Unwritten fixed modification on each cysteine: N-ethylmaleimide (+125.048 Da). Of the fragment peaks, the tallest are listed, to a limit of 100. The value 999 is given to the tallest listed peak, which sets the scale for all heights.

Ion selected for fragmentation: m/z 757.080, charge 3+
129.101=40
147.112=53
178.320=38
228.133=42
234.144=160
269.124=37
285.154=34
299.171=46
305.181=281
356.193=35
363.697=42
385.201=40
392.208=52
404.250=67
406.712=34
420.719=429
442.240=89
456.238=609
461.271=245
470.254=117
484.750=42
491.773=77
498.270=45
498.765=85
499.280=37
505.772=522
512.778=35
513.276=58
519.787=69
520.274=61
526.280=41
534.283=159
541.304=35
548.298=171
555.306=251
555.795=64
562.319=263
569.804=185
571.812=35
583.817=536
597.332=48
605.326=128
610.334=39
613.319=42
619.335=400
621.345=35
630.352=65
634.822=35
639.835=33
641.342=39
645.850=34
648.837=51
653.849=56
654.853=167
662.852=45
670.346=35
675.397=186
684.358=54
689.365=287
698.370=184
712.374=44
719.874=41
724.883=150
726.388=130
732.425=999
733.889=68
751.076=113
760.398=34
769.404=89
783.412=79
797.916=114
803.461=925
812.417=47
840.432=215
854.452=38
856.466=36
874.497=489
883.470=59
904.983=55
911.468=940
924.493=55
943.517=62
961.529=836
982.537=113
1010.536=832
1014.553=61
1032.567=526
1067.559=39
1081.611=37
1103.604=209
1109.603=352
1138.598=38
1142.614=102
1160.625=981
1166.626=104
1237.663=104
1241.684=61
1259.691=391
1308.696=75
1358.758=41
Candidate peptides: {"ARDAVAAAGGAVVGAASAAGLTGVASK": "firm"}
PTMs: none
Formula: C95H165N31O33
Matched intensity: 87%
Bond coverage: 20 of 26
From protein: PapD-like protein (FGENESH: predicted gene_14.173, A0A0K3CPZ4)
Stretches of unproven order: A1-V5
Fragment assignments:
129.10	y1-H2O
147.11	y1
228.13	int. GAV
234.14	y2
285.15	int. GGAV
299.17	int. VGAA
305.18	y3
363.70	b8^2
392.21	b9^2
404.25	y4
420.72	b10^2
442.24	int. RDAV
456.24	b11^2
461.27	y5
505.77	b12^2
513.28	b5
555.31	b13^2
562.32	y6
571.81	y14-H2O^2
583.82	b14^2
610.33	b15-H2O^2
619.34	b15^2
621.35	y15-H2O^2
630.35	y15^2
645.85	b16-H2O^2
654.85	b16^2
675.40	y7
689.37	b17-H2O^2
698.37	b17^2
724.88	b18-H2O^2
726.39	b8
732.43	y8
733.89	b18^2
751.08	precursor-H2O^3
760.40	b19-H2O^2
769.40	b19^2
783.41	b9
797.92	b20^2
803.46	y9
840.43	b10
854.45	b21^2
874.50	y10
883.47	a11
904.98	b22^2
911.47	b11
924.49	b23-H2O^2
943.52	y11-H2O
961.53	y11
982.54	a12
1010.54	b12
1014.55	y12-H2O
1032.57	y12
1081.61	a13
1103.60	y13
1109.60	b13
1142.61	y14-H2O
1160.63	y14
1166.63	b14
1237.66	b15
1241.68	y15-H2O
1259.69	y15
1308.70	b16
1358.76	y16

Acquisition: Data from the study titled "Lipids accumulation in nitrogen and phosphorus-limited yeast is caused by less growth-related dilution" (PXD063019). Organisms in this study: Yarrowia lipolytica and Rhodotorula toruloides. Sample details: strain: IFO0880; material: cells; method: label-free data-dependent acquisition, Orbitrap Fusion Lumos. Peptides were generated by digestion with trypsin. Fragmentation used: HCD.